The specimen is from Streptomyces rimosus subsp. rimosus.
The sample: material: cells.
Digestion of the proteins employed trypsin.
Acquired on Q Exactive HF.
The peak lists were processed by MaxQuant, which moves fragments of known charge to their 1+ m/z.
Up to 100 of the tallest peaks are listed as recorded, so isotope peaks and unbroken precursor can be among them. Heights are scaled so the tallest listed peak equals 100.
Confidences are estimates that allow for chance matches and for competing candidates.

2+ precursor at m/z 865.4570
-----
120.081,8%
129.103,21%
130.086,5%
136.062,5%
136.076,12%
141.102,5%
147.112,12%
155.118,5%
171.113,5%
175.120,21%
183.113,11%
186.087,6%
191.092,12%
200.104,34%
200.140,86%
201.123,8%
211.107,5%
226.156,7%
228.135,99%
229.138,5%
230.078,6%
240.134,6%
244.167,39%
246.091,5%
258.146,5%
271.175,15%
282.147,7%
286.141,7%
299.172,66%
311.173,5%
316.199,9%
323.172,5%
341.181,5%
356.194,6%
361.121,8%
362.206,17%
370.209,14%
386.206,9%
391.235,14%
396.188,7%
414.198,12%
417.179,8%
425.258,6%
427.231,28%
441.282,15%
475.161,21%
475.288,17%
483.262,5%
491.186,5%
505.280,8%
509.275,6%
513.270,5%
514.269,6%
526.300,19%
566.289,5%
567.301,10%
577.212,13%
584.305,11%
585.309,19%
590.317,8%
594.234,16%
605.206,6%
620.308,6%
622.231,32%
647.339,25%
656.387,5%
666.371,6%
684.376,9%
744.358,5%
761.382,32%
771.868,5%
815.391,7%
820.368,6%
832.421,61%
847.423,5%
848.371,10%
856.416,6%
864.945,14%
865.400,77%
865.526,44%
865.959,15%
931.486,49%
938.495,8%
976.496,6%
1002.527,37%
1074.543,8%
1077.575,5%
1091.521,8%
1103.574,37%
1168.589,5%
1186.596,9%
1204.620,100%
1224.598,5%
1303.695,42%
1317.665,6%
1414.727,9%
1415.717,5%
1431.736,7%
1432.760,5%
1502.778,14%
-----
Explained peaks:
y1-H2O	129.103
y1-NH3	130.086
y1	147.112
internal-AV	171.113
internal-VT-H2O	183.113
internal-AN	186.087
internal-AQ	200.104
a2	200.140
internal-VT	201.123
b2-NH3	211.107
b2	228.135
b2 isotope	229.138
y2-NH3	258.146
a3	271.175
b3-NH3	282.147
internal-GDL	286.141
b3	299.172
internal-AVAN	356.194
y3	362.206
b4	427.231
y4	475.288
b5-NH3	509.275
b5	526.300
y5	590.317
y6	647.339
y7-NH3	744.358
y7	761.382
y8-NH3	815.391
y8	832.421
y9	931.486
y10	1002.527
y11	1103.574
y12	1204.620
y13	1303.695
y14-NH3	1414.727
y14	1431.736
y15	1502.778
Best match: NIAQVTTAVANGDLSQK
ID confidence: 99%
Molecular formula: C72H124N22O27; Calculated mass: 1728.9006 Da; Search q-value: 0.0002; Neutral mass: 1728.899 Da